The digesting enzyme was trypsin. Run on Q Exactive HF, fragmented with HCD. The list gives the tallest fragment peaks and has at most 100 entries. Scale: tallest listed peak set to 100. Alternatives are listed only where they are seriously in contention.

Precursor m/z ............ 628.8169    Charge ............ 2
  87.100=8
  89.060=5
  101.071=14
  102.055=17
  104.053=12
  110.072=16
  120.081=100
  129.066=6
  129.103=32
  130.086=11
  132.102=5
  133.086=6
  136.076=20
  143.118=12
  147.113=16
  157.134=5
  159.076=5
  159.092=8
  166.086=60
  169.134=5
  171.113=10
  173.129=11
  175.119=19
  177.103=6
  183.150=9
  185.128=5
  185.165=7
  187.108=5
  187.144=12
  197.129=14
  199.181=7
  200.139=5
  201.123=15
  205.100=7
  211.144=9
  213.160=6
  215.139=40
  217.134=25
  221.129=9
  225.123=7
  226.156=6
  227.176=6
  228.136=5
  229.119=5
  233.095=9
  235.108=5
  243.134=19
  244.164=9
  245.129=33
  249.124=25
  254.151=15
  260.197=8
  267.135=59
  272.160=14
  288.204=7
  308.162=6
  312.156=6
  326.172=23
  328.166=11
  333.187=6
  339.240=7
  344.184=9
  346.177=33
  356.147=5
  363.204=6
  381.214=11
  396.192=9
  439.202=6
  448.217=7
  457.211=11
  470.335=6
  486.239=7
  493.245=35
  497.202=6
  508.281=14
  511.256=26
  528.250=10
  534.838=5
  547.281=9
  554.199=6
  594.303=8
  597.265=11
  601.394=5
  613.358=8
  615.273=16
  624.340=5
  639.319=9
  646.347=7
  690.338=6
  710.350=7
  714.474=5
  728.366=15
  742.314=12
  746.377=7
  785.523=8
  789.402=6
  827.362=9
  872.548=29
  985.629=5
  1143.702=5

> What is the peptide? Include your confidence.
1. ELTMASLPFTF	0.99

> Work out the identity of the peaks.
166.086 -> y1 | 267.135 -> y2 | 511.256 -> y4 | 624.340 -> y5 | 243.134 -> b2 | 344.184 -> b3 | 746.377 -> b7 | 249.124 -> y2-H2O | 396.192 -> y3-H2O | 493.245 -> y4-H2O | 225.123 -> b2-H2O | 326.172 -> b3-H2O | 457.211 -> b4-H2O | 528.250 -> b5-H2O | 728.366 -> b7-H2O | 102.055 -> a1 | 215.139 -> a2 | 254.151 -> ASL-H2O internal | 272.160 -> ASL internal | 328.166 -> PFT-H2O internal | 346.177 -> PFT internal | 104.053 -> Imm-M | 120.081 -> Imm-F

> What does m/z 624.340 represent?
That's y5 at m/z 624.340, in other words the last 5 residues (LPFTF), charge 1+.

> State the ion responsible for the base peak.
The annotation at m/z 120.081 is Imm-F, which stands for the immonium ion of phenylalanine.